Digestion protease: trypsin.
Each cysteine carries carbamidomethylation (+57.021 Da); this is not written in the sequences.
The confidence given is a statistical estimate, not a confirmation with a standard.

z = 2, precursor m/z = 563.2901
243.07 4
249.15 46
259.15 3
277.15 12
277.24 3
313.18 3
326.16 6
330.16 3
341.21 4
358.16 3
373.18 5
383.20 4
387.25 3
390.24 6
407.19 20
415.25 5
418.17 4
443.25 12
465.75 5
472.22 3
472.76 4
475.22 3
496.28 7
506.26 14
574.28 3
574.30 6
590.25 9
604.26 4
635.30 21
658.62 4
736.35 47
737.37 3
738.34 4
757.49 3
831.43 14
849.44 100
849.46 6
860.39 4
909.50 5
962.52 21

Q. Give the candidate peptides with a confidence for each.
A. YILTEVMEK, probability 99%

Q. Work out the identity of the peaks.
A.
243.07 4 n/a
249.15 46 a2
259.15 3 b2-H2O
277.15 12 b2
277.24 3 n/a
313.18 3 n/a
326.16 6 n/a
330.16 3 n/a
341.21 4 n/a
358.16 3 n/a
373.18 5 n/a
383.20 4 n/a
387.25 3 n/a
390.24 6 b3
407.19 20 y3
415.25 5 n/a
418.17 4 n/a
443.25 12 LTEV internal
465.75 5 n/a
472.22 3 n/a
472.76 4 y8-H2O²⁺
475.22 3 n/a
496.28 7 n/a
506.26 14 y4
574.28 3 n/a
574.30 6 n/a
590.25 9 n/a
604.26 4 n/a
635.30 21 y5
658.62 4 n/a
736.35 47 y6
737.37 3 n/a
738.34 4 n/a
757.49 3 n/a
831.43 14 y7-H2O
849.44 100 y7
849.46 6 n/a
860.39 4 n/a
909.50 5 n/a
962.52 21 y8

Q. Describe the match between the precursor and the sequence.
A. The deviation from the calculated m/z of 563.2967 is -11.6 ppm.

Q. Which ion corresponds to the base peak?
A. m/z 849.44 is due to y7, that is, the last 7 residues (LTEVMEK), charge 1+.

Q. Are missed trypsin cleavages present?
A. Zero missed sites.

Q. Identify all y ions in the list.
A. y3, y4, y5, y6, y7 and y8.